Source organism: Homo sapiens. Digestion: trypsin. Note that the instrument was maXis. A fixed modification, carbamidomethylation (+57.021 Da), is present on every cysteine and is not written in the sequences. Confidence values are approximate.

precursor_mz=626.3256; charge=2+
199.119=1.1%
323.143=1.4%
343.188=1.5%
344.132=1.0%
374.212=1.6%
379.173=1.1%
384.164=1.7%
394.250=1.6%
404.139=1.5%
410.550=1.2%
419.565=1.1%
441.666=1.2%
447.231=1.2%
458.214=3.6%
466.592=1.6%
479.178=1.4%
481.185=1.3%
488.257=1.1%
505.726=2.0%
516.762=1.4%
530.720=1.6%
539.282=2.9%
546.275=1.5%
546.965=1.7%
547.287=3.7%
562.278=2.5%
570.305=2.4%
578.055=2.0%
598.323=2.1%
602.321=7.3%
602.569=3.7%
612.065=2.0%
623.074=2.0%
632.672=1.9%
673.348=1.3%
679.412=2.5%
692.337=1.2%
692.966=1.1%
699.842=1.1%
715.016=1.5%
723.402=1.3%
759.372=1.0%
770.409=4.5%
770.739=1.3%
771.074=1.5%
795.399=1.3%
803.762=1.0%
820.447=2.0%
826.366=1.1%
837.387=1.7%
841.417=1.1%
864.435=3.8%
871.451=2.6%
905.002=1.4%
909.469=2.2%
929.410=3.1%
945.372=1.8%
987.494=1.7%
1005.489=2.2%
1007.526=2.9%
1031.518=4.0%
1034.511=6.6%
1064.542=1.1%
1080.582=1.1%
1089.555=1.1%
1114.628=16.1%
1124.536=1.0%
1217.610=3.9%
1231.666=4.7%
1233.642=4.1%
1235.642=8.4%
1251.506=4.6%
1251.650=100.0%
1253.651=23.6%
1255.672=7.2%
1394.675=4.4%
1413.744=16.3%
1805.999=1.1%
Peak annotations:
* 1251.650 = prec
* 1034.511 = b8
* 458.214 = b3
* 871.451 = b7
* 679.412 = y6
* 909.469 = y8
* 343.188 = b2
Top candidate: WRN[+0.9840]DGKLYAK
Reliability: 0.45
Competing matches: none
Precursor neutral mass: 1250.637 Da